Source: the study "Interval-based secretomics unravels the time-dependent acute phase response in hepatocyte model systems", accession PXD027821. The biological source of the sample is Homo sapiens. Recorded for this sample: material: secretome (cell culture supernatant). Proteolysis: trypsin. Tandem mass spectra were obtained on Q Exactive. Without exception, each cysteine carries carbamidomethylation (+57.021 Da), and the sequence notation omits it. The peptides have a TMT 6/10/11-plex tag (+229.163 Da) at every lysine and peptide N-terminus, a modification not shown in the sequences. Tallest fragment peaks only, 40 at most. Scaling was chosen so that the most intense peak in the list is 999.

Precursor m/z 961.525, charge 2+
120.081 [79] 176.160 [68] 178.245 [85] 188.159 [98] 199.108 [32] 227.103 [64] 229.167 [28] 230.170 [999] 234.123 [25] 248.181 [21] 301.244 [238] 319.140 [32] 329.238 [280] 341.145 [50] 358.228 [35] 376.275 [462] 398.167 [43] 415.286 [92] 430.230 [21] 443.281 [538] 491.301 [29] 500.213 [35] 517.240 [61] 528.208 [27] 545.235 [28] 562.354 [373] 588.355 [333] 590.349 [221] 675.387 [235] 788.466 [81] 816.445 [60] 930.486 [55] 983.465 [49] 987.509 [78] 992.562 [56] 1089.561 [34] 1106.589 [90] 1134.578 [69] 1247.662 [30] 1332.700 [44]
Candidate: VNFPENGFLSPDK [very high, 99%]
Molecular formula: C83[13C]8H138N18[15N]2O25; Bond coverage: 11 of 12; From protein: DnaJ homolog subfamily A member 1 (DNAJA1, P31689); Location: 326-338; Species: Homo sapiens; Measured neutral mass: 1921.035 Da
Fragment ions:
Imm-F 120.08
int. PE-CO 199.11
int. PE 227.10
whole tag 230.17
a(1) 301.24
int. NGF 319.14
b(1) 329.24
int. PEN 341.15
y(1) 376.28
int. PENG 398.17
a(2) 415.29
b(2) 443.28
y(2) 491.30
int. PENGF 545.24
a(3) 562.35
y(3) 588.36
b(3) 590.35
y(4) 675.39
y(5) 788.47
b(5) 816.45
b(6) 930.49
b(7) 987.51
y(7) 992.56
a(8) 1106.59
b(8) 1134.58
b(9) 1247.66
y(10) 1332.70